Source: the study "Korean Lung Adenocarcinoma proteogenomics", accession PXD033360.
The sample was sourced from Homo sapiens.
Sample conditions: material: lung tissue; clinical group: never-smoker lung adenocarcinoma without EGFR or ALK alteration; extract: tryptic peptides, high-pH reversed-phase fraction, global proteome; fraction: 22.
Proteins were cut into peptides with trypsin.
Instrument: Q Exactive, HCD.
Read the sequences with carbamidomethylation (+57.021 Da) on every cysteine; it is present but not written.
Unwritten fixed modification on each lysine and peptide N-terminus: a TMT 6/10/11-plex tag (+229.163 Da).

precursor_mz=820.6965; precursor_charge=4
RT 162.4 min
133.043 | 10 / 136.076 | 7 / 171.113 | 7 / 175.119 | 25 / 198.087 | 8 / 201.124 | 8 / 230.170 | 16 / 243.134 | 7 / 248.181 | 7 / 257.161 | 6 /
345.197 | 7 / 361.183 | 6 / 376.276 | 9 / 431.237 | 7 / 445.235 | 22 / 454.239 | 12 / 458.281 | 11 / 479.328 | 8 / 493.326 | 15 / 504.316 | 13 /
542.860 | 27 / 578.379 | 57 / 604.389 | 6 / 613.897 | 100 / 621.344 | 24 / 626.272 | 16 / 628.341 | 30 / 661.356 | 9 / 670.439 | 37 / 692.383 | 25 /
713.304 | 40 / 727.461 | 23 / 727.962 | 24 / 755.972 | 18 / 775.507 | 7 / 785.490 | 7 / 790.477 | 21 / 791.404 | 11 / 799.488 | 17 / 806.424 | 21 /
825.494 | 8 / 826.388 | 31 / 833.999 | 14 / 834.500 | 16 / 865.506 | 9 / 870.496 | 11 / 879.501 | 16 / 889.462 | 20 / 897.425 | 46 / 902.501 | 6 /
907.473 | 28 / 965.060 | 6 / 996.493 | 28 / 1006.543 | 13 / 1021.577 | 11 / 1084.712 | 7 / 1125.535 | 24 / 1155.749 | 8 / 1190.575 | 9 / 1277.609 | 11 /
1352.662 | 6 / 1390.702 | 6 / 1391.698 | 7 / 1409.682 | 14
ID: STKPIVAAINGSCLGGGLEVAISCQYR (secure)
Chemical formula: C136[13C]8H241N37[15N]2O43S2
Calculated mass: 3278.7521 Da
Precursor error: +1.5 ppm
Observed mass: 3278.757 Da
Peak labels: 175.119 y1 | 626.272 y4 | 713.304 y5 | 826.388 y6 | 897.425 y7 | 996.493 y8 | 1125.535 y9 | 1352.662 y12 | 1409.682 y13 | 775.507 b3 | 493.326 b5++ | 1084.712 b6 | 542.860 b6++ | 1155.749 b7 | 578.379 b7++ | 613.897 b8++ | 670.439 b9++ | 727.461 b10++ | 755.972 b11++ | 799.488 b12++ | 879.501 b13++ | 1021.577 b17++ | 790.477 b12-H2O++ | 870.496 b13-H2O++ | 171.113 int VA | 201.124 int IS | 243.134 int LE | 133.043 imm(C(cam)) | 136.076 imm(Y) | 230.170 tag ion | 727.962 b10++ M+1
Apparently also in the isolation window: DLYANTVLSGGTTM[Oxidation]YPGIADR, charge 3, m/z 820.75; its peaks: 361.183 y3 | 458.281 b2 | 621.344 b3 | 628.341 y6 | 692.383 b4 | 791.404 y7 | 806.424 b5 | 907.473 b6 | 1006.543 b7